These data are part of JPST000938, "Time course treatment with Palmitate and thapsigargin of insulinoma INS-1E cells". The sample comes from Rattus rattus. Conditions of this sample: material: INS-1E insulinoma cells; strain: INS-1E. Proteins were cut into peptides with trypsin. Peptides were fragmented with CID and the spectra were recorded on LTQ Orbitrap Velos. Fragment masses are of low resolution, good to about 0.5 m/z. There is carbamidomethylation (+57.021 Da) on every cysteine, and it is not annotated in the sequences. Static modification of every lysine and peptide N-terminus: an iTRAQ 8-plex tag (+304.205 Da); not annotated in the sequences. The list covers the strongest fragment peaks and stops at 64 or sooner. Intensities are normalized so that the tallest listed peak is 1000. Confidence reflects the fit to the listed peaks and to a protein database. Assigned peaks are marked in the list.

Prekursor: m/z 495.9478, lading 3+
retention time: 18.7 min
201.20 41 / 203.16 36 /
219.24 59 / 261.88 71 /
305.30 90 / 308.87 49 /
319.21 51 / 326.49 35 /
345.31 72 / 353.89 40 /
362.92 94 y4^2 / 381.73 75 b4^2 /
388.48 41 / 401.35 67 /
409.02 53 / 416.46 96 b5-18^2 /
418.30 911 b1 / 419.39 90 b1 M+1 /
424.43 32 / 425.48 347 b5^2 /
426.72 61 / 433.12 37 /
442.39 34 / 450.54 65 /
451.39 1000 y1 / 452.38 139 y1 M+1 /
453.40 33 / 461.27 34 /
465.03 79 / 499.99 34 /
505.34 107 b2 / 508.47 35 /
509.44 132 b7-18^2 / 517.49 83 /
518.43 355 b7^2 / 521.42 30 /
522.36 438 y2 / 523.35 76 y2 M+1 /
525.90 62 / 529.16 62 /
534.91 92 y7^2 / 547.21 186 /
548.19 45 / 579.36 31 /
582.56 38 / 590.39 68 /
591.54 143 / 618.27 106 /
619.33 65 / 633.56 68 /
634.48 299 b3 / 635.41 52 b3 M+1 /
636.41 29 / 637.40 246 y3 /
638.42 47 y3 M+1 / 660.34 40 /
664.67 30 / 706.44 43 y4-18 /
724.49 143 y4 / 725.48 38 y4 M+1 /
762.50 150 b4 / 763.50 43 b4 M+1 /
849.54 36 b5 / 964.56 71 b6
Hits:
#1 ISEQSDAK [high]
Molecular formula: C49[13C]14H108N16[15N]2O22; Monoisotopic mass: 1484.8296 Da; Precursor mass error: -5.4 ppm; Cleavages seen: 7 of 7